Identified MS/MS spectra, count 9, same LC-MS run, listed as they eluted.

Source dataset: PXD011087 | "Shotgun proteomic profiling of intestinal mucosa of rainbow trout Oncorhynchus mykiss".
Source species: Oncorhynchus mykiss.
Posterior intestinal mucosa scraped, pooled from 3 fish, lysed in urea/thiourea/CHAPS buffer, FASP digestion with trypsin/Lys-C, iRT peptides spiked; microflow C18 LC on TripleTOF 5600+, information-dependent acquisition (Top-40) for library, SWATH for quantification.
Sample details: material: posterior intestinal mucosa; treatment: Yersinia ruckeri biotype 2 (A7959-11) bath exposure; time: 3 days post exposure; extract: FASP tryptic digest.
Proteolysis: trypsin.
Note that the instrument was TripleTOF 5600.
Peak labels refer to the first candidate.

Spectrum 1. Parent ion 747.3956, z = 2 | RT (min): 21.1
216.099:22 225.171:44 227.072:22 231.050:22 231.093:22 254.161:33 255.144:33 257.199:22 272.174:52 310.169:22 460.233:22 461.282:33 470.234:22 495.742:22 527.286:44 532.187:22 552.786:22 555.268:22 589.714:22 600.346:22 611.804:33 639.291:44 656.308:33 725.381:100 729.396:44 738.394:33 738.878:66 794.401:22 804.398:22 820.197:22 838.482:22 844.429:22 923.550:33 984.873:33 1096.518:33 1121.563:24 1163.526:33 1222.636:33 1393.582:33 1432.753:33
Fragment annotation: 272.17 is y2 +PR; 600.35 is y5 +NIT; 1096.52 is y9; 527.29 is b4; 1121.56 is b9; 1222.64 is b10 +T; 611.80 is b10²⁺; 254.16 is y2-H2O; 255.14 is y2-NH3; 495.74 is b8-H2O²⁺; 552.79 is b9-NH3²⁺; 738.39 is precursor-H2O²⁺; 738.88 is precursor-NH3²⁺
Putative peptide: RLQEEHTNITPR
Reliability: 90%
Monoisotopic mass: 1492.7746 Da
Mass error: +1.3 ppm
Order taken from the database: R1-Q3, E5-T7, N8-I9, P11-R12

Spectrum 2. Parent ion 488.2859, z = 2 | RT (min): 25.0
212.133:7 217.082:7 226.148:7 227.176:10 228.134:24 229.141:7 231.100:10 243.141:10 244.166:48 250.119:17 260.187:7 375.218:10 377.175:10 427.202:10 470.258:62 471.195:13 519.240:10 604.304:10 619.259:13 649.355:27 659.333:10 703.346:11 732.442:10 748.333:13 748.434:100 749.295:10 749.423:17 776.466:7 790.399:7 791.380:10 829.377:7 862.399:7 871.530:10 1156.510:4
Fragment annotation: 244.17 is y2 +PK; 649.36 is y5 +NYK; 748.43 is y6 +V; 228.13 is b2 +NI; 604.30 is b5 +VNY
Putative peptide: NIVNYKPK
Reliability: 95%
Monoisotopic mass: 974.5549 Da
Mass error: +2.4 ppm
Order taken from the database: N1-I2, N4-Y5, P7-K8

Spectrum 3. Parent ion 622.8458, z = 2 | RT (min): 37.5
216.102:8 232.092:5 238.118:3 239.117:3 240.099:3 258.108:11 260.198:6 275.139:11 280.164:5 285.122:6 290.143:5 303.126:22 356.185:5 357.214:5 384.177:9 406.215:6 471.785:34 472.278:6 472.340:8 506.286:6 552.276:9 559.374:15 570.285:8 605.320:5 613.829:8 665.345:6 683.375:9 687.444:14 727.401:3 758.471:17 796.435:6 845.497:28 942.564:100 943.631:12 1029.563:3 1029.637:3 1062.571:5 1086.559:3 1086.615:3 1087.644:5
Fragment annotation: 260.20 is y2 +LK; 472.34 is y4 +VI; 559.37 is y5 +S; 687.44 is y6 +Q; 758.47 is y7 +A; 845.50 is y8 +S; 942.56 is y9 +P; 471.79 is y9²⁺; 1086.62 is y11 +GS; 303.13 is b4; 506.29 is y10-H2O²⁺; 285.12 is b4-H2O; 613.83 is precursor-H2O²⁺; 232.09 is internal SGS; 570.29 is internal PSAQSV
Putative peptide: ASGSPSAQSVILK
Reliability: 99%
Monoisotopic mass: 1243.6772 Da
Mass error: -0.1 ppm
Order taken from the database: A1-S2, G3-S4, V10-I11, L12-K13

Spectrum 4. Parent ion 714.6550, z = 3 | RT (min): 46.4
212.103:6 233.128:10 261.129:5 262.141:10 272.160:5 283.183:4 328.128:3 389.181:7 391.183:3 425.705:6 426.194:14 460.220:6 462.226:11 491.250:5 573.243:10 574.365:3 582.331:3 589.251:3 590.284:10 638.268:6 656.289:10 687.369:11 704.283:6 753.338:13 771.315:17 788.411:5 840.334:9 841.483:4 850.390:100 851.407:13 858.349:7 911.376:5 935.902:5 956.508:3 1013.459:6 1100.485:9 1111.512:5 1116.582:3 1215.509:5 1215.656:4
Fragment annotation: 262.14 is y2 +DK; 391.18 is y3 +E; 462.23 is y4 +A; 590.28 is y5 +Q; 753.34 is y6 +Y; 850.39 is y7 +P; 425.71 is y7²⁺; 1013.46 is y8 +Y; 1100.49 is y9 +S; 1215.51 is y10 +D; 935.90 is y17²⁺; 272.16 is b3 +SLA; 582.33 is b7; 573.24 is y5-NH3; 1111.51 is b12-H2O; 212.10 is internal PGG; 389.18 is internal PYQ; 460.22 is internal PYQA
Putative peptide: SLAPGGVDTEDSYPYQAEDK
Reliability: 99%
Monoisotopic mass: 2140.9437 Da
Mass error: -0.2 ppm
Order taken from the database: S1-A3, P4-V7, D8-E10, D19-K20

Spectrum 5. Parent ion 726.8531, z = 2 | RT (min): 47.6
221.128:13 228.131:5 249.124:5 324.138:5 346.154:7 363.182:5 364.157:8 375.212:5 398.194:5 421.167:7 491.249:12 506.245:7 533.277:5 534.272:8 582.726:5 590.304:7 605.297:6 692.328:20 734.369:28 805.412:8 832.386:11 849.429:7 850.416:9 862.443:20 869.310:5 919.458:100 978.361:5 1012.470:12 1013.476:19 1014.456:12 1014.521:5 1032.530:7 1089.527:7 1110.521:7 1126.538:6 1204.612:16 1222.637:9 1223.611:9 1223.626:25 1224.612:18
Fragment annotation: 491.25 is y5; 605.30 is y7 +GG; 692.33 is y8 +S; 805.41 is y9 +L; 862.44 is y10 +G; 919.46 is y11 +G; 1032.53 is y12 +I; 1204.61 is y14 +DG; 249.12 is b2 +TF; 364.16 is b3 +D; 421.17 is b4 +G; 1014.52 is y12-H2O; 221.13 is a2
Putative peptide: TFDGIGGLSGGGATSR
Reliability: 99%
Monoisotopic mass: 1451.7005 Da
Mass error: -6.1 ppm
Protein: Galactocerebrosidase (galcb, A0A8C7TBE1)
Protein positions: 32-47
Order taken from the database: T1-F2, G12-R16

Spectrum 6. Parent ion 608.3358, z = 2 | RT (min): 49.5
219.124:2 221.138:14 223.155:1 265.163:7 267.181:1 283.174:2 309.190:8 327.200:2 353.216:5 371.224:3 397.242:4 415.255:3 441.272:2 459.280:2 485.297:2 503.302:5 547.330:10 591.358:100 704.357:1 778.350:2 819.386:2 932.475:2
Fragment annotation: 704.36 is y7; 819.39 is y8 +D; 932.48 is y9 +L
Putative peptide: VALLDINESGGK
Reliability: 90%
Monoisotopic mass: 1214.6507 Da
Mass error: +5.2 ppm
Protein: 15-hydroxyprostaglandin dehydrogenase [NAD(+)] (zgc:56585, A0A8C7QQF1)
Protein positions: 32-43
Order taken from the database: V1-L3, I6-K12

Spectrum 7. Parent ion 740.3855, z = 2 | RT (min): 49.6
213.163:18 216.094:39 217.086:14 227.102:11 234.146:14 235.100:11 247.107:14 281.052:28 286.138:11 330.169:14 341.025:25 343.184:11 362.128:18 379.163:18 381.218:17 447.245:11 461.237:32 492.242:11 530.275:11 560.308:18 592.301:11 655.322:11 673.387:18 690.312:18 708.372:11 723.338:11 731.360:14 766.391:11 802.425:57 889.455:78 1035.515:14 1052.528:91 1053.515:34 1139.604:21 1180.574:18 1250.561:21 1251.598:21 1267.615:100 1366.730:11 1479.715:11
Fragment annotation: 461.24 is y4; 560.31 is y5 +V; 673.39 is y6 +L; 802.43 is y7 +E; 889.46 is y8 +S; 1052.53 is y9 +Y; 1180.57 is y10 +Q; 1267.62 is y11 +S; 213.16 is b2 +IV; 330.17 is y3-NH3; 1035.52 is y9-NH3; 379.16 is internal SQY
Putative peptide: IVSQYSELVNEAK
Reliability: 99%
Monoisotopic mass: 1478.7617 Da
Mass error: -3.5 ppm
Order taken from the database: I1-V2, N10-K13

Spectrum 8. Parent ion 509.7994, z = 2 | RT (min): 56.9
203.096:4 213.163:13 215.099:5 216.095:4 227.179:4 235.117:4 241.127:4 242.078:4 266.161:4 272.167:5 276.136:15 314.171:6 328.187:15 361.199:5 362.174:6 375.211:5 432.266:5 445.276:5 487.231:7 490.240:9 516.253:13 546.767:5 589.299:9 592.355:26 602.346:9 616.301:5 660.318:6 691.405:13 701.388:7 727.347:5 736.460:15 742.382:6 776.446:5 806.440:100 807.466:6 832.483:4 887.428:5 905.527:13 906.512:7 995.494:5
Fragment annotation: 445.28 is y4; 592.36 is y5 +F; 691.41 is y6 +V; 806.44 is y7 +D; 905.53 is y8 +V; 213.16 is b2 +LV; 328.19 is b3 +D; 276.14 is internal FQ; 314.17 is internal VDV; 362.17 is internal DVF
Putative peptide: LVDVFQVAK
Reliability: 99%
Monoisotopic mass: 1017.5859 Da
Mass error: -1.6 ppm
Order taken from the database: Q6-K9

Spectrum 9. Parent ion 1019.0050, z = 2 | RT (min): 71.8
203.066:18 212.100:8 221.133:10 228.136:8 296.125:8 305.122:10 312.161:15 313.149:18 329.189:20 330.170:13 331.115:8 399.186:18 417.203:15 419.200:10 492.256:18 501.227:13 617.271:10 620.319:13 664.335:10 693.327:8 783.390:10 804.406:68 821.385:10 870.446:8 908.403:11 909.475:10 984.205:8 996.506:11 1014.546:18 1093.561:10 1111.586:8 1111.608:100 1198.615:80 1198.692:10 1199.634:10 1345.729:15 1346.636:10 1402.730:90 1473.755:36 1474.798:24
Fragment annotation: 329.19 is y3 +PGR; 492.26 is y4 +Y; 620.32 is y5 +Q; 804.41 is y7 +PS; 1014.55 is y9 +PI; 1111.59 is y10 +P; 1198.62 is y11 +S; 1402.73 is y13 +GF; 1473.76 is y14 +A; 203.07 is b2 +SD; 417.20 is b4 +IT; 312.16 is y3-NH3; 996.51 is y9-H2O; 1093.56 is y10-H2O; 664.34 is y12-H2O²⁺; 909.48 is y17-NH3²⁺; 399.19 is b4-H2O; 821.39 is b8-H2O; 908.40 is b9-H2O; 313.15 is internal PSQ; 330.17 is internal DIT
Putative peptide: SDITFAGFSPPIPSQYPGR
Reliability: 99%
Monoisotopic mass: 2036.0003 Da
Mass error: -2.4 ppm
Order taken from the database: S1-D2, I3-T4, G7-F8, P11-I12, P13-S14, P17-R19